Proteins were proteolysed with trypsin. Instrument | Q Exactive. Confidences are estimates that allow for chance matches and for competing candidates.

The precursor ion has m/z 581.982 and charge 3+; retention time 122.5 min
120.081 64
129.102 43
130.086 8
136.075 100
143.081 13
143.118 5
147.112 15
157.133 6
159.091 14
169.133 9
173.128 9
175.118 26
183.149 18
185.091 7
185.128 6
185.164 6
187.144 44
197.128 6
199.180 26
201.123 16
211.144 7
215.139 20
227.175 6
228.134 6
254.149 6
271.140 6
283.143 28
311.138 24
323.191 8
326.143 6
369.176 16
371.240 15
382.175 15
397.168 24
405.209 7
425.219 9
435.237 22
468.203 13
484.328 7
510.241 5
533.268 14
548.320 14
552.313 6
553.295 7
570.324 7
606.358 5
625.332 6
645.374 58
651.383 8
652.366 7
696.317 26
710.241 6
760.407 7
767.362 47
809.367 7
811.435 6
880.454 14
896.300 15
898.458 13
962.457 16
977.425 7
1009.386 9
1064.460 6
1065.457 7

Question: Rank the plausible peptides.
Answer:
1) LIQNTVLSDDPILM(+15.99)R, 99%

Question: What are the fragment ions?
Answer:
- y1, 175.118
- a2, 199.180
- b2, 227.175
- y5++, 323.191
- y3-CH4SO, 371.240
- y3, 435.237
- y4, 548.320
- b5-H2O, 552.313
- b5-NH3, 553.295
- b5, 570.324
- y5, 645.374
- b6-H2O, 651.383
- b6-NH3, 652.366
- y6, 760.407
- y8-CH4SO, 898.458
- y8, 962.457

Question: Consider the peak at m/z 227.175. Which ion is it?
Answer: m/z 227.175 is identified as b2, representing the first 2 residues (LI), charge 1+.

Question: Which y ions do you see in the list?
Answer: y1, y3, y4, y5, y6 and y8.